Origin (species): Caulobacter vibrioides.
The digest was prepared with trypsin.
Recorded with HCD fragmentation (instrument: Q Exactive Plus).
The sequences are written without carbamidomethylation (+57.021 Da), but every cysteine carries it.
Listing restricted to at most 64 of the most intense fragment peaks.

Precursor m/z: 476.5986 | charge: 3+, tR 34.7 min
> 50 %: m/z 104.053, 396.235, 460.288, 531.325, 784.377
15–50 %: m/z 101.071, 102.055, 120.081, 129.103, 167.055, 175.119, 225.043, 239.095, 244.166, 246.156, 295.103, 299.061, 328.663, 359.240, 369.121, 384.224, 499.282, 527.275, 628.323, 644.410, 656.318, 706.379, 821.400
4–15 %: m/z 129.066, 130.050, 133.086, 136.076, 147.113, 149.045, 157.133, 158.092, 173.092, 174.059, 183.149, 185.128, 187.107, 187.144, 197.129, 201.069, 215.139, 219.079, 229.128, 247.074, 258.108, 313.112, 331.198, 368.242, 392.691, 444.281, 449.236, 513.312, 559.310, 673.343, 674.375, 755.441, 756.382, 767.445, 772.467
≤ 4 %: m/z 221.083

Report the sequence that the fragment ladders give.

Given a precursor m/z of 476.5986 and a charge of 3+, the neutral mass equals 1426.774 Da.

y ladder from the C-terminus, baseline water + proton = 19.018:
y1 175.119: +156.101 = R
y2 246.156: +71.037 = A
y3 359.240: +113.084 = L/I
y4 460.288: +101.048 = T
y5 531.325: +71.037 = A
y6 644.410: +113.085 = L/I
y7 772.467: +128.057 = Q
Delta mass, final y ion to intact peptide (MH+): 655.31 = a gap, left open

b ions in order from the N-terminus, measured from a proton (1.007):
b ion 396.235: +395.228 = a gap, left open
b ion 527.275: +131.040 = M
b ion 656.318: +129.043 = E
b ion 784.377: +128.059 = Q

From these steps alone: <gap 395.228>MEQLATLAR. I and L are not distinguished.

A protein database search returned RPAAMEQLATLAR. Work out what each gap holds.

RPAA accounts for the 395.228 gap (calc. 395.228).
Whole peptide: calculated 1426.771 Da, measured 1426.774.

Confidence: 0.99
Labelled peaks: 175.119 y1, 246.156 y2, 359.240 y3, 460.288 y4, 531.325 y5, 644.410 y6, 772.467 y7, 396.235 b4, 527.275 b5, 656.318 b6, 328.663 b6(2+), 784.377 b7, 392.691 b7(2+), 449.236 b8(2+), 158.092 y1-NH3, 229.128 y2-NH3, 513.312 y5-H2O, 755.441 y7-NH3, 368.242 a4, 499.282 a5, 628.323 a6, 756.382 a7, 157.133 LA-CO internal, 173.092 AT internal, 185.128 LA internal, 187.144 TL-CO internal, 197.129 TL-H2O internal, 215.139 TL internal, 258.108 EQ internal, 101.071 imm. Q, 102.055 imm. E, 104.053 imm. M